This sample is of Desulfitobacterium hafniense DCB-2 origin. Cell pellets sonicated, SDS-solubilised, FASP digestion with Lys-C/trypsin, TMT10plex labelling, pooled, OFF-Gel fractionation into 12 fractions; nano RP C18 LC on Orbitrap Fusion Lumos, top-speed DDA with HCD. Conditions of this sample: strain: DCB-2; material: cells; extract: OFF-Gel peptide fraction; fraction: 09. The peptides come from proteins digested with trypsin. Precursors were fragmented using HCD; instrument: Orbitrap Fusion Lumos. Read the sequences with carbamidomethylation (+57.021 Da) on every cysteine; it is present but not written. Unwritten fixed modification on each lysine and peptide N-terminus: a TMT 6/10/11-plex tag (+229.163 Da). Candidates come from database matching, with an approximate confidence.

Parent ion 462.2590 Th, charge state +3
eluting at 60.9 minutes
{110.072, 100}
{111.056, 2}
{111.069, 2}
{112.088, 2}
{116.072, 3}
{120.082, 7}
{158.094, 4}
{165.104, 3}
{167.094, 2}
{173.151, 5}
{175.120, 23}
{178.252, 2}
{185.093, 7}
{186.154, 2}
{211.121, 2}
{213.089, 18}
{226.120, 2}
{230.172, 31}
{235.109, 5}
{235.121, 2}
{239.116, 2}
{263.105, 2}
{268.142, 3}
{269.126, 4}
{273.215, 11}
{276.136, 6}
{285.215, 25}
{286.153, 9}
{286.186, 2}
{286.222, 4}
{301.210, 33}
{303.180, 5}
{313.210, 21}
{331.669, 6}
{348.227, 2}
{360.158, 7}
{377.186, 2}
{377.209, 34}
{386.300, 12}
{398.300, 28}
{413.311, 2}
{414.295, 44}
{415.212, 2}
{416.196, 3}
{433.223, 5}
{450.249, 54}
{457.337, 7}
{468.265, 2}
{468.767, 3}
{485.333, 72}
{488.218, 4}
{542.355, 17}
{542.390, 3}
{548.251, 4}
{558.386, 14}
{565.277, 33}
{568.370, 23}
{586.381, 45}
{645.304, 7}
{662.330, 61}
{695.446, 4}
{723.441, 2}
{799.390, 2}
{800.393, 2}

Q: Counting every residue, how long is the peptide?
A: The peptide is 10 residues long.

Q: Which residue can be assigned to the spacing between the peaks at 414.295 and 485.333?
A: With a residue mass of 71.037, alanine (A) matches the gap of 71.038.

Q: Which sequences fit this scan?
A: AIATHPDFQR
Est. probability: 0.99

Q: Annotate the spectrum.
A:
| m/z | ion |
|---|---|
| 175.120 | y1 |
| 303.180 | y2 |
| 450.249 | y3 |
| 565.277 | y4 |
| 662.330 | y5 |
| 331.669 | y5(2+) |
| 799.390 | y6 |
| 301.210 | b1 |
| 414.295 | b2 |
| 485.333 | b3 |
| 586.381 | b4 |
| 723.441 | b5 |
| 468.265 | b7(2+) |
| 158.094 | y1-NH3 |
| 286.153 | y2-NH3 |
| 433.223 | y3-NH3 |
| 548.251 | y4-NH3 |
| 645.304 | y5-NH3 |
| 568.370 | b4-H2O |
| 273.215 | a1 |
| 386.300 | a2 |
| 457.337 | a3 |
| 558.386 | a4 |
| 695.446 | a5 |
| 185.093 | internal-PD-CO |
| 211.121 | internal-TH-CO |
| 213.089 | internal-PD |
| 235.109 | internal-DF-CO |
| 235.121 | internal-HP |
| 239.116 | internal-TH |
| 263.105 | internal-DF |
| 276.136 | internal-FQ |
| 360.158 | internal-PDF |
| 488.218 | internal-PDFQ |
| 110.072 | imm. H |
| 112.088 | imm. R-NH3 |
| 120.082 | imm. F |
| 230.172 | whole tag |
| 800.393 | y6 isotope |

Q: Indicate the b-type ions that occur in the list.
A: b1, b2, b3, b4, b5 and b7.

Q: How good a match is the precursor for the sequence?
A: From the calculated m/z, 462.2560, an error of +6.5 ppm follows.

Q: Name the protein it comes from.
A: GCN5-related N-acetyltransferase (Dhaf_2383, B8FTH8), residues 80 to 89.

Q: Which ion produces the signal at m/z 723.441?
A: At m/z 723.441 the ion is b5, which denotes the first 5 residues (AIATH), charge 1+.